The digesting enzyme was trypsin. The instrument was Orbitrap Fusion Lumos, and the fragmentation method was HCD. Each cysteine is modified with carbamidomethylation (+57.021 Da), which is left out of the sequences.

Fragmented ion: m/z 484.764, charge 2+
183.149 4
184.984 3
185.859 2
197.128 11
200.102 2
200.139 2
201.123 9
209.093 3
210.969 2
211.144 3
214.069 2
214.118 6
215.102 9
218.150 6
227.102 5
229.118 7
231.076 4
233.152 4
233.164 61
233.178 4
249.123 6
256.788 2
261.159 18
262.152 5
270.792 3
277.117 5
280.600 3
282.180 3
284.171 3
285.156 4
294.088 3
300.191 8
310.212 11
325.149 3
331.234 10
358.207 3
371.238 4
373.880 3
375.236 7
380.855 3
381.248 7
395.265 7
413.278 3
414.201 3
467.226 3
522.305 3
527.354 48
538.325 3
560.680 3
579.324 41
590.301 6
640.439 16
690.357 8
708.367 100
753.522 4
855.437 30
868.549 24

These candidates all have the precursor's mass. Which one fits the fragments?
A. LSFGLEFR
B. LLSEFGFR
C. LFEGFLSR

Choose C, LFEGFLSR.

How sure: high
Interpreted peaks: 262.152 y2 | 375.236 y3 | 522.305 y4 | 579.324 y5 | 708.367 y6 | 855.437 y7 | 261.159 b2 | 358.207 y3-NH3 | 690.357 y6-H2O | 233.164 a2 | 201.123 LS internal | 249.123 FE-CO internal | 277.117 FE internal